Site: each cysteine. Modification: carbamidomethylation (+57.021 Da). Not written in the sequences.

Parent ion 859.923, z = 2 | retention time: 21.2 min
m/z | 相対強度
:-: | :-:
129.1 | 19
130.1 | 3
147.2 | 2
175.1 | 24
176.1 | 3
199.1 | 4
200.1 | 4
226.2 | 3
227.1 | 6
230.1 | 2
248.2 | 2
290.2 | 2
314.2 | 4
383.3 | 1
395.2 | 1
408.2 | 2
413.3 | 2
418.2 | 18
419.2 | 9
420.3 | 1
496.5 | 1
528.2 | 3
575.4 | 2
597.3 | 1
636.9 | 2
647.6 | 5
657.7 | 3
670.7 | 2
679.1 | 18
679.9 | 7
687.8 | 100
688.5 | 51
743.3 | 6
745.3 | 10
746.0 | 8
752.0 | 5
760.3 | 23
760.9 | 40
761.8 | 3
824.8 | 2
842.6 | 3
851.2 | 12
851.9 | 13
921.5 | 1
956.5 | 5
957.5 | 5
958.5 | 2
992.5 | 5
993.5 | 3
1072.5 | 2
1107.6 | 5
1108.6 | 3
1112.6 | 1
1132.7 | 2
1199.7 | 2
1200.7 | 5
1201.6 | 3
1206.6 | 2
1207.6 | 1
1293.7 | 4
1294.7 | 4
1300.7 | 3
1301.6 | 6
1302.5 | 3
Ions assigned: 147.2: y1+, 248.2: y2+, 992.5: y8+, 1107.6: y9+, 760.3: y13++, 129.1: y1-H2O+, 1294.7: b12-NH3+, 851.2: precursor-H2O++, 993.5: y8+ isotope, 1108.6: y9+ isotope
Peptide call: AKPESVDAVREECTK (confidence 90%)
Elemental formula: C70H119N21O27S | Bonds covered: 5 of 14 | Protein match: Antibiotic biosynthesis monooxygenase (MSMEI_2623, I7G754) | Position in protein: 11-25 | Measured neutral mass: 1717.831 Da

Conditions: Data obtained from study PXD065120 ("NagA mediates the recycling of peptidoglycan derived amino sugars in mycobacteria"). Species of origin: Mycolicibacterium smegmatis. Conditions of this sample: material: whole cells; medium: Middlebrook 7H9; time: mid-exponential phase (OD600 0.8); genotype: nagA deletion mutant. Protein digestion was performed with trypsin. Acquisition was done on Orbitrap Fusion. Fragments were measured at unit resolution, so match them within 0.5 m/z.